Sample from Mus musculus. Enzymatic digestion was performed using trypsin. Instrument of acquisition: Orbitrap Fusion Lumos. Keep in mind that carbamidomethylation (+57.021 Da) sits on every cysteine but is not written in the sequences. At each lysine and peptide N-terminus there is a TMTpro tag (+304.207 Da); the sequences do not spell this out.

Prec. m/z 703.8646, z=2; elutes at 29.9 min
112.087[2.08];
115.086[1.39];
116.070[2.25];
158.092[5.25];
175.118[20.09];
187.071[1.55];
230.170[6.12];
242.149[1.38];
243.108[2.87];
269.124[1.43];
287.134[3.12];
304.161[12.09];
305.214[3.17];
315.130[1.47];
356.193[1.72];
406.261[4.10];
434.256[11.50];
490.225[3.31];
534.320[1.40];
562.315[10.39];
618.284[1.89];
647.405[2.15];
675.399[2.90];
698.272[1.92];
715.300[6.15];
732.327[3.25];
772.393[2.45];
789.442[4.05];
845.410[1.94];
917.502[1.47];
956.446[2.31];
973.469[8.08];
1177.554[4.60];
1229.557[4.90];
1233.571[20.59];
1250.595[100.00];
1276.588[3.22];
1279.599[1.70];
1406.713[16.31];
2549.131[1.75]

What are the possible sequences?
{"EQINQGEER": "99%"}

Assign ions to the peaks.
y1+ (175.118) | precursor+ (1406.713) | y2+ (304.161) | b1+ (434.256) | b2+ (562.315) | y8+ (973.469) | y6-NH3+ (715.300) | y1-NH3+ (158.092) | a1+ (406.261) | b4+ (789.442) | y4+ (490.225) | y6+ (732.327) | tag ion (305.214) | y2-NH3+ (287.134) | b3+ (675.399) | y8-NH3+ (956.446) | a3+ (647.405) | immonium R-NH3 (112.087) | y7+ (845.410) | y5+ (618.284) | internal-QIN (356.193) | internal-QGE (315.130) | b5+ (917.502) | a2+ (534.320)

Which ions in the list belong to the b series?
b1, b2, b3, b4 and b5.

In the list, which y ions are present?
y1, y2, y4, y5, y6, y7 and y8.

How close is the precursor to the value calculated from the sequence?
A theoretical m/z of 703.8634 puts the error at +1.7 ppm.